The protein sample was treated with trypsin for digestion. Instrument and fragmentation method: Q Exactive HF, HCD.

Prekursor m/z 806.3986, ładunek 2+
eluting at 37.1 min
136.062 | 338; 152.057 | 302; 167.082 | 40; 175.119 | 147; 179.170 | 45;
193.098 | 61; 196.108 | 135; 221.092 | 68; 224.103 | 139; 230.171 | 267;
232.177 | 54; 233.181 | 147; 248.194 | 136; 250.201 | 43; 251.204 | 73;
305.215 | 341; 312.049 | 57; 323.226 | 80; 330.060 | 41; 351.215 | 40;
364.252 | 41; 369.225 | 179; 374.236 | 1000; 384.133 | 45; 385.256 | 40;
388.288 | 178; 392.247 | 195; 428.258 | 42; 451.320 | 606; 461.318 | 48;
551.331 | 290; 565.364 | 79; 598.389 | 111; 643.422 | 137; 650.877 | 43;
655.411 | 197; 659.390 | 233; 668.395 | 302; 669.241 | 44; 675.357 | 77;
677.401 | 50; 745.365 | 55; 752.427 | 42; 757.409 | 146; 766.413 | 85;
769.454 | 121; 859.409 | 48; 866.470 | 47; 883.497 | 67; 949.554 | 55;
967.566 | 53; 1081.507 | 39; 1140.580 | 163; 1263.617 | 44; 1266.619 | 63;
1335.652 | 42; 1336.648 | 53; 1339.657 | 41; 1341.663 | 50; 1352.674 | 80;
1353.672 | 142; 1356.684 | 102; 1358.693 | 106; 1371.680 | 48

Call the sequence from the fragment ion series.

In neutral form, the 2+ precursor at m/z 806.3986 has a mass of 1610.783 Da.

y series, reading in from the C-terminus, initial value water plus a proton (19.018):
y1 451.320: +432.302 = K(+304.21)
y2 598.389: +147.069 = F
y3 655.411: +57.022 = G
y4 769.454: +114.043 = N
y5 883.497: +114.043 = N
y7 1140.580: +257.083 = a gap that may be C(+57.02) + P, or E + Q (this step gives no order)
From the final y ion to the whole peptide (MH+): 471.21 = S(+79.97) with the terminal +304.21

Together the steps give (tmtpro)-S(ph)[257.083]NNGFK(tmtpro), with each open stretch written as its mass.

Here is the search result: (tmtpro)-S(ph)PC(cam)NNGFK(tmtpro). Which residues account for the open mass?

Gap 257.083 -> PC(cam) (257.083)
The peptide's calculated mass is 1610.777 Da.

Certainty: almost certain
Fragment ions: 451.320 -> y1 | 305.215 -> intact tag | 655.411 -> y3 | 1140.580 -> y7 | 757.409 -> parent-H3PO4(2+) | 769.454 -> y4 | 598.389 -> y2 | 883.497 -> y5 | 745.365 -> b4-H3PO4 | 859.409 -> b5-H3PO4 | 866.470 -> y5-NH3 | 752.427 -> y4-NH3